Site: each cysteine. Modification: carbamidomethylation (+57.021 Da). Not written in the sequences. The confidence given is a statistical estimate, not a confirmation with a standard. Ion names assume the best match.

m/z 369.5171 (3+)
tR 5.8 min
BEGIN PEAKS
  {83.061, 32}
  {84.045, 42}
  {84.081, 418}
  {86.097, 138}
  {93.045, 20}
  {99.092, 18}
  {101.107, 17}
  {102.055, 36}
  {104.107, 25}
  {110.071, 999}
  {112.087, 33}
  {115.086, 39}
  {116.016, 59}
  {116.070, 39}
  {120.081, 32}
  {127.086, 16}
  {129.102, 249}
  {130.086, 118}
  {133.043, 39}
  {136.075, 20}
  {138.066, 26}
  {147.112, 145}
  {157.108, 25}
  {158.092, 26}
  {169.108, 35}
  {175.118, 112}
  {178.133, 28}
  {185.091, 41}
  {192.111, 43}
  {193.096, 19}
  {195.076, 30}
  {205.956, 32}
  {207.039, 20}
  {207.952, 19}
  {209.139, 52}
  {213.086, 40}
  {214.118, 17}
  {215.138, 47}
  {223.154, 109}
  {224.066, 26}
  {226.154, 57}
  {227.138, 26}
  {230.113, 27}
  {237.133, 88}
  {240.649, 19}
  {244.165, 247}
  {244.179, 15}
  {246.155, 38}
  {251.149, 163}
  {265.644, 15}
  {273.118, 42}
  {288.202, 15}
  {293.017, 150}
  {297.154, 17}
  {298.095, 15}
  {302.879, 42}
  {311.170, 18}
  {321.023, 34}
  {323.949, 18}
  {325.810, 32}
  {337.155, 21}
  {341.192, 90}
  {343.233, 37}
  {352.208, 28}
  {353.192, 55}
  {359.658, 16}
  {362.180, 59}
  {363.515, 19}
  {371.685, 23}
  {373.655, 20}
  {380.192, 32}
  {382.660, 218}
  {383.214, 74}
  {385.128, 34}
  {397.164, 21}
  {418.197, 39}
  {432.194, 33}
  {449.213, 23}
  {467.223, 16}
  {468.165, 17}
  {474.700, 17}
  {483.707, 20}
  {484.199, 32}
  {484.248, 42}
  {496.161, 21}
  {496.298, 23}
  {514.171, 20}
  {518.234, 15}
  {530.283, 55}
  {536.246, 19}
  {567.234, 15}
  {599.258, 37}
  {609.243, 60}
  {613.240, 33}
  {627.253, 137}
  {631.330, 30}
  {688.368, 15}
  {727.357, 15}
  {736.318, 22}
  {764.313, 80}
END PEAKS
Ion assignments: 147.112 -> y1 +K; 244.165 -> y2 +P; 343.233 -> y3 +V; 240.649 -> y4²⁺ +H; 727.357 -> y6 +SC; 251.149 -> b2 +HL; 380.192 -> b3 +E; 467.223 -> b4 +S; 627.253 -> b5 +C; 764.313 -> b6 +H; 382.660 -> b6²⁺; 432.194 -> b7²⁺ +V; 129.102 -> y1-H2O; 130.086 -> y1-NH3; 226.154 -> y2-H2O; 227.138 -> y2-NH3; 362.180 -> b3-H2O; 449.213 -> b4-H2O; 609.243 -> b5-H2O; 373.655 -> b6-H2O²⁺; 223.154 -> a2; 599.258 -> a5; 736.318 -> a6; 363.515 -> p-H2O³⁺; 209.139 -> HV-CO internal; 237.133 -> HV internal; 298.095 -> CH internal; 385.128 -> SCH internal; 397.164 -> CHV internal; 484.199 -> SCHV internal; 514.171 -> ESCH internal; 84.045 -> E-H2O immonium; 84.081 -> K-NH3 immonium; 86.097 -> L/I immonium; 101.107 -> K immonium; 102.055 -> E immonium; 110.071 -> H immonium; 133.043 -> C(cam) immonium
Assignment: HLESCHVPK (very strong)
Mods: only the fixed ones; Explained intensity: 65%; Protein: Oxidoreductase NAD-binding domain-containing protein 1 (Oxnad1, Q8VE38); Location: 294-302; Neutral mass: 1105.529 Da; Residues whose order the peaks leave open: H1-L2

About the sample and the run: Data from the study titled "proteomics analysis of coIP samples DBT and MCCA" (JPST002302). Sample source (organism): Mus musculus. Experimental condition: genotype: wild type; treatment: anti-MCCA antibody pull-down. Digested with trypsin. Fragmentation: HCD; instrument: Q Exactive.